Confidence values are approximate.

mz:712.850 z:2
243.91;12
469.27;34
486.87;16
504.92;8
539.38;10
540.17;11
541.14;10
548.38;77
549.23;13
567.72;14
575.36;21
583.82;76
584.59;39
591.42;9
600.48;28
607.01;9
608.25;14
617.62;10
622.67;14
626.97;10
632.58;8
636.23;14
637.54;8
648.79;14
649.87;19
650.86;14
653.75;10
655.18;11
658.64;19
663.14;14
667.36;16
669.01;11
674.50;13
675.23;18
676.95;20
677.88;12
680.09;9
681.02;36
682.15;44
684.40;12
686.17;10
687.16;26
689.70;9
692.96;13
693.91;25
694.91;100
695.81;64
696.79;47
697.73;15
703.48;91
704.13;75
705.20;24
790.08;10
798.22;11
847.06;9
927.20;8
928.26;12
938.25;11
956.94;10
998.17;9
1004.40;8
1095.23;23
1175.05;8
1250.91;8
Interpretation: EEAPAEEEAPKPK (0.99)
Mods: none
Calculated mass: 1423.6831 Da
Explained intensity: 22%
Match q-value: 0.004
Precursor neutral mass: 1423.685 Da
Annotation:
469.27 → y4
540.17 → y5
548.38 → y10 2+
583.82 → y11 2+
703.48 → prec-H2O 2+
938.25 → b9-H2O

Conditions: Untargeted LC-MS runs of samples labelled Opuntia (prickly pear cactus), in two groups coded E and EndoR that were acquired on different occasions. Proteolytic enzyme: trypsin. Note that fragmentation was by CID. Fragment masses are of low resolution, good to about 0.5 m/z.